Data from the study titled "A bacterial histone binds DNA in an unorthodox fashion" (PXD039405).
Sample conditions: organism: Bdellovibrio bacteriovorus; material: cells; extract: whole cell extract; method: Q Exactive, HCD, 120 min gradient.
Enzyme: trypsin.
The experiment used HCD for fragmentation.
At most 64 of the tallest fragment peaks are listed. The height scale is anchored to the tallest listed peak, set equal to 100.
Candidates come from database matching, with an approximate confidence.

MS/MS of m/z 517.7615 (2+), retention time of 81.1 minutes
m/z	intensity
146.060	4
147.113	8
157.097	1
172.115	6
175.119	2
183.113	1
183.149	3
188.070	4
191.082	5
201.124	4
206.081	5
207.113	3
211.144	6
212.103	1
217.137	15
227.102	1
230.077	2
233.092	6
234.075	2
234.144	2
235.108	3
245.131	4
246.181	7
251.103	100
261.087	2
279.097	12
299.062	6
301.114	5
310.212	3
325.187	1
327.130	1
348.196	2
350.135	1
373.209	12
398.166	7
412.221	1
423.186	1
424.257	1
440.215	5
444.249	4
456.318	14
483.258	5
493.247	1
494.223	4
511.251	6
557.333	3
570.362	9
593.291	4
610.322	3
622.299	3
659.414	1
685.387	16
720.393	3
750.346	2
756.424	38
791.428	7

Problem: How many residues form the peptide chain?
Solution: 9 residues long.

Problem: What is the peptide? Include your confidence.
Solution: DYADNPLVK [99%]

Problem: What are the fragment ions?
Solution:
147.11: y1
246.18: y2
456.32: y4
570.36: y5
685.39: y6
756.42: y7
279.10: b2
350.14: b3
261.09: b2-H2O
251.10: a2
183.15: internal PL-CO
207.11: internal YA-CO
211.14: internal PL
212.10: internal NP
230.08: internal DN
235.11: internal YA
301.11: internal ADN
310.21: internal PLV
325.19: internal NPL
327.13: internal DNP
398.17: internal ADNP
424.26: internal NPLV
440.22: internal DNPL
Likely co-fragmented peptide: MIAYLAPEK, 2+, precursor 518.28. Ions: b2 245.13, y3 373.21, y4 444.25, y5 557.33, y6 720.39, y7 791.43